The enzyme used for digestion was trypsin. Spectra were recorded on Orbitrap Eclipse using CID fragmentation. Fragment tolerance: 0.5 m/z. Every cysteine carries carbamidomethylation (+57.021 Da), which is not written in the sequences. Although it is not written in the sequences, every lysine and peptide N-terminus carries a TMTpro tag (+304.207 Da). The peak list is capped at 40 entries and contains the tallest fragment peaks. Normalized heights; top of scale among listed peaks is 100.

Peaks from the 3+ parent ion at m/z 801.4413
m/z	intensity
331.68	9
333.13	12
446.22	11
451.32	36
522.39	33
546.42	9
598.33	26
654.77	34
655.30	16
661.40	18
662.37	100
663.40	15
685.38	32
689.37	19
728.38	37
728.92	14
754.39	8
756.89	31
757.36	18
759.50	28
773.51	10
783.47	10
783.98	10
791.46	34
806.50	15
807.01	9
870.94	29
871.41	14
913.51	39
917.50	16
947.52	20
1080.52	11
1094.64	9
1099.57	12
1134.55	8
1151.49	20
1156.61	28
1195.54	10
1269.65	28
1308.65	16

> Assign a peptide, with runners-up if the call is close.
GALGGVSSDFLFGVEPNK (99%)

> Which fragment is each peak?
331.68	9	y3++
333.13	12	unknown
446.22	11	unknown
451.32	36	y1
522.39	33	unknown
546.42	9	b3
598.33	26	b10++
654.77	34	b11++
655.30	16	unknown
661.40	18	unknown
662.37	100	y3
663.40	15	y3 iso1
685.38	32	unknown
689.37	19	unknown
728.38	37	b12++
728.92	14	unknown
754.39	8	unknown
756.89	31	b13++
757.36	18	unknown
759.50	28	b6
773.51	10	y4-H2O
783.47	10	unknown
783.98	10	unknown
791.46	34	y4
806.50	15	b14++
807.01	9	unknown
870.94	29	b15++
871.41	14	unknown
913.51	39	unknown
917.50	16	unknown
947.52	20	y6
1080.52	11	unknown
1094.64	9	y7
1099.57	12	unknown
1134.55	8	unknown
1151.49	20	unknown
1156.61	28	unknown
1195.54	10	b10
1269.65	28	unknown
1308.65	16	b11

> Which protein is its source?
Oligopeptide transport integral membrane protein (KY5_5629, A0A291QGK0), residues 93 to 110.

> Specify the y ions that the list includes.
y1, y3, y4, y6 and y7.

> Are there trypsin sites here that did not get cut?
None present.

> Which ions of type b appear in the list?
b3, b6, b10, b11, b12, b13, b14 and b15.